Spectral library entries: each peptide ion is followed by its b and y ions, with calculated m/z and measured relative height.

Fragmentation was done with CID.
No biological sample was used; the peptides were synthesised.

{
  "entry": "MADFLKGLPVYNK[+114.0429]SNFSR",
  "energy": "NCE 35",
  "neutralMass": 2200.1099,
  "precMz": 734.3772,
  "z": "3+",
  "ions": {"262.151": [100, "y2"], "318.112": [70, "b3"], "382.194": [10, "b7²⁺"], "409.219": [110, "y3"], "426.720": [140, "y6²⁺"], "465.180": [40, "b4"], "483.741": [220, "y7²⁺"], "487.262": [100, "b9²⁺"], "523.262": [300, "y4"], "536.797": [40, "b10²⁺"], "565.273": [539, "y8²⁺"], "578.264": [200, "b5"], "610.294": [999, "y5"], "614.807": [80, "y9²⁺"], "618.328": [70, "b11²⁺"], "663.333": [899, "y10²⁺"], "675.350": [70, "b12²⁺"], "706.359": [170, "b6"], "719.875": [190, "y11²⁺"], "748.386": [120, "y12²⁺"], "763.381": [80, "b7"], "796.419": [320, "b13²⁺"], "812.434": [280, "y13²⁺"], "839.935": [60, "b14²⁺"], "852.432": [390, "y6"], "868.976": [250, "y14²⁺"], "876.465": [579, "b8"], "896.956": [100, "b15²⁺"], "942.510": [80, "y15²⁺"], "966.475": [290, "y7"], "970.490": [190, "b16²⁺"], "973.518": [20, "b9"], "1000.023": [400, "y16²⁺"], "1014.006": [50, "b17²⁺"], "1035.542": [190, "y17²⁺"], "1072.586": [450, "b10"], "1129.538": [180, "y8"], "1228.607": [10, "y9"], "1235.649": [130, "b11"], "1325.660": [30, "y10"], "1349.692": [40, "b12"]}
}

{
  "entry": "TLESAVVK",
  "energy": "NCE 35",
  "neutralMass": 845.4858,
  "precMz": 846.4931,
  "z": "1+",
  "ions": {"246.181": [32, "y2"], "344.182": [143, "b3"], "345.250": [285, "y3"], "416.287": [143, "y4"], "431.214": [95, "b4"], "502.251": [507, "b5"], "503.319": [634, "y5"], "601.319": [999, "b6"], "632.361": [270, "y6"], "700.388": [317, "b7"], "745.445": [48, "y7"]}
}

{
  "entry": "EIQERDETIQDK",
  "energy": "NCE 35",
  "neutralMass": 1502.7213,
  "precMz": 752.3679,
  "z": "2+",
  "ions": {"262.140": [333, "y2"], "371.193": [143, "b3"], "390.198": [285, "y3"], "500.235": [143, "b4"], "503.282": [333, "y4"], "604.330": [523, "y5"], "631.305": [285, "y10²⁺"], "656.336": [143, "b5"], "679.315": [95, "b11²⁺"], "687.847": [476, "y11²⁺"], "733.373": [619, "y6"], "771.363": [666, "b6"], "848.400": [238, "y7"], "900.406": [476, "b7"], "1001.453": [380, "b8"], "1004.501": [333, "y8"], "1114.537": [999, "b9"], "1133.543": [95, "y9"], "1242.596": [619, "b10"], "1357.623": [714, "b11"], "1374.686": [48, "y11"]}
}

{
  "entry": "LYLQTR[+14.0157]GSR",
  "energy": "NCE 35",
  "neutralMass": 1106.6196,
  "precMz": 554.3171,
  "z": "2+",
  "ions": {"175.119": [270, "y1"], "245.148": [40, "y4²⁺"], "262.151": [100, "y2"], "277.155": [999, "b2"], "295.672": [70, "y5²⁺"], "319.172": [649, "y3"], "359.701": [90, "y6²⁺"], "390.239": [210, "b3"], "395.235": [60, "b6²⁺"], "416.243": [440, "y7²⁺"], "423.745": [60, "b7²⁺"], "467.261": [30, "b8²⁺"], "489.289": [360, "y4"], "497.775": [390, "y8²⁺"], "518.297": [360, "b4"], "590.337": [100, "y5"], "619.345": [90, "b5"], "718.395": [80, "y6"], "789.462": [360, "b6"], "831.480": [170, "y7"], "846.483": [80, "b7"], "933.515": [699, "b8"], "994.543": [40, "y8"]}
}

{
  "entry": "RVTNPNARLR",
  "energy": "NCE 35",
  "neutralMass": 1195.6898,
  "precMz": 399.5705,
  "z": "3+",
  "ions": {"175.119": [176, "y1"], "179.116": [78, "b3²⁺"], "256.177": [59, "b2"], "258.174": [78, "y4²⁺"], "284.664": [59, "b5²⁺"], "288.203": [157, "y2"], "315.196": [20, "y5²⁺"], "341.685": [176, "b6²⁺"], "357.224": [118, "b3"], "363.722": [255, "y6²⁺"], "377.204": [98, "b7²⁺"], "420.744": [59, "y7²⁺"], "444.304": [78, "y3"], "455.254": [705, "b8²⁺"], "471.267": [999, "b4"], "511.796": [255, "b9²⁺"], "515.341": [59, "y4"], "520.802": [646, "y9²⁺"], "568.320": [39, "b5"], "682.363": [39, "b6"], "726.437": [20, "y6"]}
}

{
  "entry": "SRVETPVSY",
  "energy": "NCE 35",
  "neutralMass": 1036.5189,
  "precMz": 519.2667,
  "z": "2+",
  "ions": {"182.081": [240, "y1"], "244.140": [10, "b2"], "269.113": [649, "y2"], "335.680": [20, "b6²⁺"], "385.214": [40, "b7²⁺"], "428.730": [450, "b8²⁺"], "465.234": [370, "y4"], "472.251": [90, "b4"], "566.282": [90, "y5"], "573.299": [430, "b5"], "769.420": [999, "b7"], "794.393": [20, "y7"], "856.452": [480, "b8"]}
}

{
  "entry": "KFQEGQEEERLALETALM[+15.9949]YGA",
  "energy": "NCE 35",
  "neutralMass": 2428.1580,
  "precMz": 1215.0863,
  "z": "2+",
  "ions": {"457.175": [105, "y4"], "533.272": [105, "b4"], "570.259": [105, "y5"], "718.352": [53, "b6"], "742.344": [158, "y7"], "779.897": [105, "b13²⁺"], "844.418": [158, "b14²⁺"], "847.394": [105, "b7"], "871.387": [105, "y8"], "894.942": [210, "b15²⁺"], "930.460": [473, "b16²⁺"], "948.954": [53, "y17²⁺"], "976.437": [210, "b8"], "984.471": [158, "y9"], "987.002": [841, "b17²⁺"], "1013.475": [53, "y18²⁺"], "1055.508": [53, "y10"], "1060.520": [579, "b18²⁺"], "1077.505": [105, "y19²⁺"], "1105.480": [210, "b9"], "1142.052": [999, "b19²⁺"], "1151.039": [210, "y20²⁺"], "1170.562": [368, "b20²⁺"], "1261.581": [210, "b10"], "1324.693": [263, "y12"], "1374.665": [315, "b11"], "1445.702": [683, "b12"], "1453.736": [263, "y13"], "1558.786": [789, "b13"], "1582.778": [210, "y14"], "1687.829": [894, "b14"], "1711.821": [105, "y15"], "1788.876": [210, "b15"], "1859.913": [315, "b16"], "1896.901": [263, "y17"], "1972.997": [263, "b17"]}
}

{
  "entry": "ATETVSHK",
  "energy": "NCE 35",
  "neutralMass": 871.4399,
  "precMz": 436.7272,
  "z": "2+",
  "ions": {"147.113": [108, "y1"], "173.092": [270, "b2"], "284.172": [270, "y2"], "302.135": [54, "b3"], "350.685": [351, "y6²⁺"], "371.204": [378, "y3"], "401.209": [783, "y7²⁺"], "403.182": [108, "b4"], "470.272": [270, "y4"], "502.251": [27, "b5"], "571.320": [756, "y5"], "589.283": [108, "b6"], "700.362": [999, "y6"], "726.342": [135, "b7"], "801.410": [27, "y7"]}
}

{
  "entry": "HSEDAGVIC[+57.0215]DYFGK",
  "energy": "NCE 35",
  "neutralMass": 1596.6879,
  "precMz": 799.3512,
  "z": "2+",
  "ions": {"225.098": [40, "b2"], "351.203": [200, "y3"], "354.141": [50, "b3"], "451.707": [150, "y7²⁺"], "469.168": [380, "b4"], "514.266": [679, "y4"], "540.205": [250, "b5"], "597.226": [130, "b6"], "629.293": [190, "y5"], "696.295": [609, "b7"], "697.788": [170, "b12²⁺"], "730.822": [30, "y13²⁺"], "789.324": [380, "y6"], "809.379": [250, "b8"], "902.408": [999, "y7"], "969.409": [130, "b9"], "1001.476": [180, "y8"], "1058.498": [669, "y9"], "1084.436": [669, "b10"], "1129.535": [789, "y10"], "1244.562": [390, "y11"], "1247.500": [270, "b11"], "1373.604": [659, "y12"], "1394.568": [310, "b12"], "1451.590": [130, "b13"], "1460.636": [500, "y13"]}
}

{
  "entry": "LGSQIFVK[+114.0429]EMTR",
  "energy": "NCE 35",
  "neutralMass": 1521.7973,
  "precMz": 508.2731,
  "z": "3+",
  "ions": {"171.113": [60, "b2"], "175.119": [100, "y1"], "204.107": [50, "y3²⁺"], "258.145": [30, "b3"], "276.167": [170, "y2"], "386.203": [120, "b4"], "389.697": [999, "y5²⁺"], "407.207": [370, "y3"], "439.232": [619, "y6²⁺"], "494.285": [80, "b8²⁺"], "499.287": [360, "b5"], "512.766": [70, "y7²⁺"], "536.250": [619, "y4"], "558.806": [50, "b9²⁺"], "569.308": [160, "y8²⁺"], "624.326": [130, "b10²⁺"], "633.337": [90, "y9²⁺"], "646.356": [170, "b6"], "674.850": [70, "b11²⁺"], "676.853": [480, "y10²⁺"], "705.364": [759, "y11²⁺"], "745.424": [150, "b7"], "778.388": [260, "y5"], "877.456": [50, "y6"], "1024.524": [50, "y7"], "1137.609": [10, "y8"]}
}